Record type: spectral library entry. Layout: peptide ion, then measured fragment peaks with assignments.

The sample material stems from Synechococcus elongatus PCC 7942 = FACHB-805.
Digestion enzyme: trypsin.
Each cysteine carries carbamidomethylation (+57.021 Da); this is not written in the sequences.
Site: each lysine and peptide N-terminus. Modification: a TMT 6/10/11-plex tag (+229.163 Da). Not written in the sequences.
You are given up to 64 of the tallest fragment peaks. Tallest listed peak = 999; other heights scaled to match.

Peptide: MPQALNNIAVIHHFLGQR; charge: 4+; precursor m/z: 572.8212
110.072 724 imm(H)
115.087 112
120.081 648 imm(F)
136.076 161
143.118 117 AV-CO internal
157.134 125 AL-CO internal
159.092 110
171.113 143 AV internal
175.119 551 y1
183.113 109
185.129 126 AL internal
200.140 100 LN-CO internal
226.119 137 PQ internal
228.134 187 LN internal
229.094 273 NN internal
230.171 916 intact tag
247.196 96
248.181 626
251.150 134 IH internal
293.665 173
297.156 133 PQA internal
299.171 164 ALN internal
302.412 134
325.151 139
329.183 100
333.216 158 a1
342.177 210 LNN internal
343.254 162
361.211 921 b1
376.277 289
379.209 184 y6 2+
426.252 152
447.739 282 y7 2+
457.229 145
458.234 541
473.245 302
473.283 216 y4
474.293 161
475.290 391
479.229 105
496.231 125
529.318 110
545.366 146
561.299 108
586.322 995 b3
589.335 282 y10 2+
620.352 433 y5
629.365 372 a4
640.334 101 b4-NH3
642.403 109
657.359 999 b4
740.451 144
757.411 601 y6
758.461 169
765.447 101
770.443 175 b5
775.369 131
842.483 116
844.461 135
894.469 577 y7
998.530 109 b7
1007.556 337 y8
1106.620 186 y9
1177.662 203 y10
Match confidence: 99%

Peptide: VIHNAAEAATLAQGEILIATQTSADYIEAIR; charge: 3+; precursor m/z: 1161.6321
110.072 130 imm(H)
120.081 187
136.076 164 imm(Y)
175.119 476 y1
183.149 91
200.103 102 AQ internal
230.171 760 intact tag
248.181 280
268.166 96
301.244 103 a1
315.130 116 QGE internal
329.239 166 b1
345.198 93
347.216 118 b4 2+
359.240 188 y3
376.276 366
382.735 177 b5 2+
418.253 130 b6 2+
442.323 161 b2
482.775 370 b7 2+
488.284 123 y4
489.361 90
518.294 525 b8 2+
522.770 252
553.812 364 b9 2+
579.383 135 b3
595.331 999 b10-H2O 2+
604.336 346 b10 2+
651.873 282 b11-H2O 2+
696.396 177 b12 2+
715.860 280
760.928 115
764.426 424 y6
788.937 112 b14 2+
835.500 131 b6
839.974 106
853.460 173 b15 2+
853.959 227 b15 2+ 13C
879.457 118 y7
910.497 98
924.533 119
925.029 287
964.543 205 b7
974.566 169
1000.634 90
1035.582 218 b8
1037.524 173 y9
1106.618 196 b9
1130.168 130
1138.576 249 y10
1207.666 134 b10
1266.633 113 y11
1320.751 95 b11
1367.682 283 y12
1391.786 135 b12
1392.792 140 b12 13C
1400.683 341
1438.718 406 y13
1439.721 459 y13 13C
1538.951 167
1551.800 222 y14
1552.808 242 y14 13C
1664.881 148 y15
1665.885 175 y15 13C
Match confidence: 99%

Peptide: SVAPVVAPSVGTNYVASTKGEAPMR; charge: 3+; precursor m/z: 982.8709
136.076 56 imm(Y)
167.082 66 PS-H2O internal
169.097 63 AP internal
169.134 114 PV-CO internal
175.119 151 y1
185.092 100 PS internal
197.128 185 PV internal
211.871 174
211.880 185
230.170 319 intact tag
266.150 80
268.166 59 VAP internal
289.207 78 a1
292.684 112
296.197 180 PVV internal
317.202 367 b1
367.234 141 VAPV internal
386.186 62 y3-NH3
388.276 178 a2
391.752 134
398.260 69 b2-H2O
403.212 122 y3
416.271 530 b2
459.313 125 a3
474.250 271 y4
487.308 999 b3
556.274 52 PSVGTN internal
584.360 65 b4
604.832 77
638.847 78 y10 2+
655.433 134 a5
660.313 68 y6
683.429 587 b5
754.503 73 a6
769.915 63 y12 2+
782.497 513 b6
853.534 634 b7
905.971 55 y15 2+
955.506 62 y16 2+
976.875 69 parent-H2O 3+
1017.571 72 y7
1039.038 71 y18-NH3 2+
1047.547 274 y18 2+
1083.067 167 y19 2+
1118.623 57 y8
1132.606 77 y20 2+
1136.691 56 b10
1205.653 152 y9
1230.663 106 y22 2+
1231.160 230 y22 2+ 13C
1259.671 52 y10-NH3
1266.681 51
1276.689 317 y10
1375.757 168 y11
1394.746 51
1395.252 106
1538.820 74 y12
1652.867 93 y13
1753.912 65 y14
1810.935 196 y15
1910.003 56 y16
2094.091 309 y18
2165.131 76 y19
2303.187 55
Match confidence: 99%

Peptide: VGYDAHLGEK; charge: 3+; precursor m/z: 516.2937
110.072 908 imm(H)
136.076 35 imm(Y)
159.113 24
173.150 38
175.119 65
176.160 25
181.109 24 AH-CO internal
186.153 33
188.160 26
192.077 21
209.104 64 AH internal
223.155 41 HL-CO internal
230.170 999 intact tag
244.149 16
245.181 76
246.165 17
247.197 220
248.181 248
251.150 24 HL internal
257.181 100
287.186 29
287.199 20
289.162 15
301.244 29 a1
302.412 19
315.260 17
322.188 18 AHL internal
329.239 43 b1
341.197 35
342.213 19
343.255 39
354.270 42
376.276 147 y1
383.286 270
386.259 36 b2
390.721 25
401.281 77
406.745 22 y5 2+
408.222 16
413.723 24
417.245 17
422.730 44
436.727 41 b6 2+
442.324 16
459.952 32
488.311 18
495.005 19
498.308 17
505.318 51 y2
521.330 26 a3
529.275 46
549.325 31 b3
562.340 400 y3
589.387 20
592.366 23
643.374 34
664.350 572 b4
675.424 229 y4
689.460 17
707.393 58 a5
735.388 363 b5
829.400 15
874.580 31
877.587 59
Match confidence: 99%

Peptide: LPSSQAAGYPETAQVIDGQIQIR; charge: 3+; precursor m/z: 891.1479
110.072 221
115.087 67
119.049 67
120.081 171
136.076 913 imm(Y)
158.093 116 y1-NH3
162.092 166
173.150 79
175.119 439 y1
186.153 78
199.108 232 PE-CO internal
200.103 134 QA internal
227.103 425 PE internal
228.134 89 QV internal
230.170 999 intact tag
248.181 737
261.160 143
288.203 74 y2
301.114 68 DGQ internal
301.151 84 TAQ internal
310.140 271 PET-H2O internal
315.259 113 a1
328.150 234 PET internal
343.255 383 b1
362.713 78
371.718 87
376.276 247
399.187 95 PETA internal
407.238 124
414.198 85 IDGQ internal
416.214 73
416.262 127 y3
433.297 67
471.266 85
527.247 185 PETAQ internal
527.339 137 b3
529.347 110 y4
596.360 69 b4-H2O
614.372 91 b4
676.384 129
714.426 744 y6
727.417 106
742.430 226 b5
744.406 103
813.467 234 b6
829.454 326 y7
870.139 121
884.506 234 b7
941.526 610 b8
942.534 840 y8
1041.605 254 y9
1076.596 223 a9
1104.589 472 b9
1136.982 81
1152.638 79 y10-NH3
1169.664 104 y10
1170.664 163
1240.701 85 y11
1241.704 95 y11 13C
1341.747 78 y12
1342.750 84 y12 13C
1567.846 173 y14
1568.852 215 y14 13C
1625.842 75
Match confidence: 99%

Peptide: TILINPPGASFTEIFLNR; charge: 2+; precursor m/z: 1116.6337
110.072 219
112.087 64 imm(R-NH3)
120.081 347 imm(F)
136.076 252
158.093 62 y1-NH3
159.092 110
169.097 59
169.134 65
173.150 91
175.119 380 y1
183.149 59
186.153 74
188.160 63
197.129 80
211.819 207
213.087 59
228.134 72 IN internal
230.171 999 intact tag
248.181 634
287.192 77
303.223 74 a1
331.218 360 b1
345.198 80
376.276 234
400.276 89
416.307 146 a2
444.302 683 b2
447.313 89
459.241 165
471.315 60
490.322 59
519.288 109
529.392 150 a3
549.315 59 y4
557.387 907 b3
563.295 62
572.361 59
605.348 127
642.476 71 a4
662.399 113 y5
670.471 363 b4
700.418 70
724.879 113 y13 2+
736.389 75
756.519 84 a5
757.440 97
784.513 390 b5
878.438 115
890.460 62
925.516 65
1061.488 68
1106.565 65
1254.646 93 y11
1351.704 217 y12
1430.745 108 y13-H2O
1431.730 100 y13-NH3
1448.755 702 y13
1545.776 96 y14-NH3
1562.799 330 y14
1675.883 164 y15
1788.967 126 y16
1828.041 63
2075.137 93
2077.151 82
Match confidence: 99%